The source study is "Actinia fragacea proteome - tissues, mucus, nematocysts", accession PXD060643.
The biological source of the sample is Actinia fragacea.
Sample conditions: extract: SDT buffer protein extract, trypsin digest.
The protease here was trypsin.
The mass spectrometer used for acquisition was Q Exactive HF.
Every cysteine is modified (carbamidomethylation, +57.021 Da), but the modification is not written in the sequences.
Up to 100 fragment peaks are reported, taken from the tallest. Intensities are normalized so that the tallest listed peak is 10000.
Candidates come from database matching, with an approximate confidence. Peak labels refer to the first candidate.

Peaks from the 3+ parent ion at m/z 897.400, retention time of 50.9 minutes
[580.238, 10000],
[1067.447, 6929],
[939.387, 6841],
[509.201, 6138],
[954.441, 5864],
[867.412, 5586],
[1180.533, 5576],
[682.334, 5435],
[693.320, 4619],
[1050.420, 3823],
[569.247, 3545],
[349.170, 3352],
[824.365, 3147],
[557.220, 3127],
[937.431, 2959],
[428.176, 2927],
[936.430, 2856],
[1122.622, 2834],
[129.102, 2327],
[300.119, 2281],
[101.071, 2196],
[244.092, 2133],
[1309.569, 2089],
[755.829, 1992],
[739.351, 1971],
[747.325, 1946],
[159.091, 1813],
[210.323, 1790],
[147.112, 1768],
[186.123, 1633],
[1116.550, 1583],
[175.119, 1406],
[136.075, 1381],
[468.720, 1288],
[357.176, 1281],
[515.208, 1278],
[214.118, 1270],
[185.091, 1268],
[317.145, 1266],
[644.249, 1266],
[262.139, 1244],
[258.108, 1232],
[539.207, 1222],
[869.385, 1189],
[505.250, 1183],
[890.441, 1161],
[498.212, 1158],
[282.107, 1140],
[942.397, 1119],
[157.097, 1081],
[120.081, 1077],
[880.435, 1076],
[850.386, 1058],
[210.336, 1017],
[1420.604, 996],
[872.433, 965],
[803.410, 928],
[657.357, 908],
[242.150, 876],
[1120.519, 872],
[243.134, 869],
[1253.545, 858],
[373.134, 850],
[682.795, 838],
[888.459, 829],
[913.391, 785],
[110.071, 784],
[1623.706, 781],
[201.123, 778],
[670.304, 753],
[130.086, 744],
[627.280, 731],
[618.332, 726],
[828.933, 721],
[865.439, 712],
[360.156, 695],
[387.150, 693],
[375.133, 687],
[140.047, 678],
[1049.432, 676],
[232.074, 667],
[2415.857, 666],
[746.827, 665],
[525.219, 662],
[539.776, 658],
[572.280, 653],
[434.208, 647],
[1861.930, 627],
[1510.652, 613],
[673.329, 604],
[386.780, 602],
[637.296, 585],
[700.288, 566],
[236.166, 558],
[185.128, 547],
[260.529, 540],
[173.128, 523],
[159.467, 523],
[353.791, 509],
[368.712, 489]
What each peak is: 101.071 imm Q, 110.071 imm H, 129.102 y1-H2O+, 130.086 y1-NH3+, 147.112 y1+, 157.097 int(SP-CO), 185.091 int(SP), 185.128 int(AL), 186.123 a2+, 214.118 b2+, 232.074 int(AC), 242.150 int(IQ), 243.134 int(EI), 244.092 int(DQ), 258.108 int(QE), 262.139 y2+, 282.107 y5-NH3++, 300.119 int(PSD), 349.170 y3+, 357.176 int(IQD), 360.156 int(DMI), 373.134 int(DQE), 375.133 int(QDM), 387.150 int(SPSD), 428.176 int(PSDQ), 434.208 b8++, 468.720 b9-H2O++, 498.212 b4+, 505.250 b5-CH4SO+, 509.201 y4+, 525.219 y9-H2O++, 557.220 int(PSDQE), 569.247 b5+, 580.238 y5+, 618.332 b6-CH4SO+, 627.280 b12++, 670.304 int(PSDQEI), 682.334 b6+, 682.795 b13-NH3++, 693.320 y6+, 739.351 b7+, 746.827 b14-H2O++, 755.829 b14++, 803.410 b8-CH4SO+, 824.365 y7+, 850.386 b8-NH3+, 867.412 b8+, 890.441 b9-CH4SO+, 936.430 b9-H2O+, 937.431 b9-H2O+ isotope, 939.387 y8+, 954.441 b9+, 1049.432 y9-H2O+, 1050.420 y9-NH3+, 1067.447 y9+, 1120.519 b11-H2O+, 1180.533 y10+, 1253.545 b12+, 1309.569 y11+, 1420.604 y12-NH3+, 1510.652 b14+
Peptide call: NVM[Oxidation]HALGQSPSDQEIQDMIACSDK - 0.98
Molecular formula: C108H176N32O42S3; Theoretical neutral mass: 2689.1782 Da; From protein: Calmodulin-like isoform X1 (LOC116309065, A0A6P8J5S5); Position in protein: 72-95; Precursor neutral mass: 2689.178 Da; Residues whose order the peaks leave open: N1-V2, M3-H4, P10-D12